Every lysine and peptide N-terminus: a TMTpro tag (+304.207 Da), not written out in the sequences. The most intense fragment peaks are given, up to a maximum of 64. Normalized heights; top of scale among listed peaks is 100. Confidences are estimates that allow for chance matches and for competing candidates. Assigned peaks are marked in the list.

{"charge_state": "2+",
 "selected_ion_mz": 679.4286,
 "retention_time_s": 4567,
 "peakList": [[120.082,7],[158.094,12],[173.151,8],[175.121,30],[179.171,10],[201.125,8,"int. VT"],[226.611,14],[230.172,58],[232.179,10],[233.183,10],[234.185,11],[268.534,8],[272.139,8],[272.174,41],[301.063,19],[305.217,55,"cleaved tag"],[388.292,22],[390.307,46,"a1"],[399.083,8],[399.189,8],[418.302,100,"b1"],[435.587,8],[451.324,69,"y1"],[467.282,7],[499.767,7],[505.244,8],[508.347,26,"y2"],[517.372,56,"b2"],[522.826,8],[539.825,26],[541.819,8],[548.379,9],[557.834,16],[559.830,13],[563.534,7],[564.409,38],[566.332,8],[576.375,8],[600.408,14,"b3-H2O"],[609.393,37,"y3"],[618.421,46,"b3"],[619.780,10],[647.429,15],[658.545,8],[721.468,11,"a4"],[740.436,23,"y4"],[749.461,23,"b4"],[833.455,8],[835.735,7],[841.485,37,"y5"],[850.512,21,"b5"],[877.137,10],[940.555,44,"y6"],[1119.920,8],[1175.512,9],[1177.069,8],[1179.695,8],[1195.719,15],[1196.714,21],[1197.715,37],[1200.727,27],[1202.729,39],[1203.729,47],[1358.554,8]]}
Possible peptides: {"IVTMTGK": 0.99}
Matched intensity: 46%
Bonds covered: 6 of 6
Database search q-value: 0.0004
From protein: Erythrocyte membrane protein band 4.1 like 3 (Epb41l3, A0A5F8MPE1)
Residues: 589-595
Measured neutral mass: 1356.843 Da

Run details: Organism(s): Mus musculus. Digest: trypsin. Instrument and fragmentation method: Orbitrap Exploris 480, HCD.